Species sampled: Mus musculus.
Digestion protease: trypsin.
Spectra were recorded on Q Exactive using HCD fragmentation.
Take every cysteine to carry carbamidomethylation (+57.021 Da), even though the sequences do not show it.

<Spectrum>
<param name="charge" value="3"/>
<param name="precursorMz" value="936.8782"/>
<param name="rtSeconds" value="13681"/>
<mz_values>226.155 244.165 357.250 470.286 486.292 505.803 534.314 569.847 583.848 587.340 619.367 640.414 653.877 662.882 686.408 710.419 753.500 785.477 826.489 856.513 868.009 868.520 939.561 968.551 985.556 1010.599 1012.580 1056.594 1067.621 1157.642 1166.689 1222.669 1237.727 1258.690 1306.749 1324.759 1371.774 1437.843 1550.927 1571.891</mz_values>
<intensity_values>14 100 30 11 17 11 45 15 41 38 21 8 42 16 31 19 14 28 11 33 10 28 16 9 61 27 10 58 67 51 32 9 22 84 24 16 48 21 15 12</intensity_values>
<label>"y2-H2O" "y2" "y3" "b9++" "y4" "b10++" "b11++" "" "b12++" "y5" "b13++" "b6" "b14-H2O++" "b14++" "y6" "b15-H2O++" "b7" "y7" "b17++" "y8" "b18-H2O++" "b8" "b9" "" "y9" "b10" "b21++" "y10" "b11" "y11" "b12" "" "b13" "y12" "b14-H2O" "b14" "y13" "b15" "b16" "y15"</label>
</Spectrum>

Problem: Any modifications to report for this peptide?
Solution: Modifications to report: none.

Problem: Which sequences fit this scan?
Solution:
- VVRTALLDAAGVASLLTTAEAVVTEIPK | 99%

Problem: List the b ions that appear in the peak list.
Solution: b6, b7, b8, b9, b10, b11, b12, b13, b14, b15, b16, b17 and b21.

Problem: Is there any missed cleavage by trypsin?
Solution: Missed cleavage count: 1; located after R3.

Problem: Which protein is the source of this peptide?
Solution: 60 kDa heat shock protein, mitochondrial (Hspd1, P63038), residues 524 to 551.